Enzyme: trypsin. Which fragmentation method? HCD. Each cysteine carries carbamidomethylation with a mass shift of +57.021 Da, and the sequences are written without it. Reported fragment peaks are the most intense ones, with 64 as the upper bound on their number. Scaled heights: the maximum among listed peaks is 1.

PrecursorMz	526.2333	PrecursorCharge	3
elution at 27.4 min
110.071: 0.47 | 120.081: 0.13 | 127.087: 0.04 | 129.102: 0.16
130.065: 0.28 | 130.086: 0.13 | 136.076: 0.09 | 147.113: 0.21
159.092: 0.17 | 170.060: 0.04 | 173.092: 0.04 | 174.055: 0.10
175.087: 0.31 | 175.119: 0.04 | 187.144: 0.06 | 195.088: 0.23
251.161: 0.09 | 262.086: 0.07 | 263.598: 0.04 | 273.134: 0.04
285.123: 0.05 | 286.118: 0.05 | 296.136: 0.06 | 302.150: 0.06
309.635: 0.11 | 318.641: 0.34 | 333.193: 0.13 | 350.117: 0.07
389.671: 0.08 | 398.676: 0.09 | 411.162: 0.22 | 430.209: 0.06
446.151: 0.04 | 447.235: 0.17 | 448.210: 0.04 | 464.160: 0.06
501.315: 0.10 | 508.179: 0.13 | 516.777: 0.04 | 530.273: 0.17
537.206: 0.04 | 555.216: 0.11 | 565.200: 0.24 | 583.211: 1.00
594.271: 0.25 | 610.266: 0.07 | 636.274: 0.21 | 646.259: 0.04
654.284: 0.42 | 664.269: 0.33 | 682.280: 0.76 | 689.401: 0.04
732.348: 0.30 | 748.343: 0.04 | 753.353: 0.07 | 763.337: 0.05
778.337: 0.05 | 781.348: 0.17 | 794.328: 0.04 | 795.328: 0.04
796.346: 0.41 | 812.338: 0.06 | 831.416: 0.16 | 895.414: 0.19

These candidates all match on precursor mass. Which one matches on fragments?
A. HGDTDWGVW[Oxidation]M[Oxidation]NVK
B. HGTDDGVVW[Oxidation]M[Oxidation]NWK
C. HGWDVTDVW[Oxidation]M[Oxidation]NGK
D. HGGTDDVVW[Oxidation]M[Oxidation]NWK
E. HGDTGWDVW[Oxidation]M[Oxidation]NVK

HGTDDGVVW[Oxidation]M[Oxidation]NWK, option B. Number of matched b and y ions: 4 for A, 15 for B, 2 for C, 12 for D and 3 for E.

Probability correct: 0.90
Identified fragments: 110.071 [immonium H], 129.102 [y1-H2O], 130.086 [y1-NH3], 147.113 [y1], 159.092 [immonium W], 195.088 [b2], 262.086 [int M[Oxidation]N], 263.598 [b5(2+)], 296.136 [b3], 302.150 [int VW[Oxidation]], 333.193 [y2], 350.117 [int W[Oxidation]M[Oxidation]], 398.676 [y5(2+)], 411.162 [b4], 430.209 [y3-NH3], 447.235 [y3], 448.210 [y6(2+)], 464.160 [int W[Oxidation]M[Oxidation]N], 508.179 [b5-H2O], 530.273 [y4-CH4SO], 555.216 [a6], 565.200 [b6-H2O], 583.211 [b6], 594.271 [y4], 654.284 [a7], 664.269 [b7-H2O], 682.280 [b7], 732.348 [y5-CH4SO], 753.353 [a8], 763.337 [b8-H2O], 781.348 [b8], 796.346 [y5], 831.416 [y6-CH4SO], 895.414 [y6]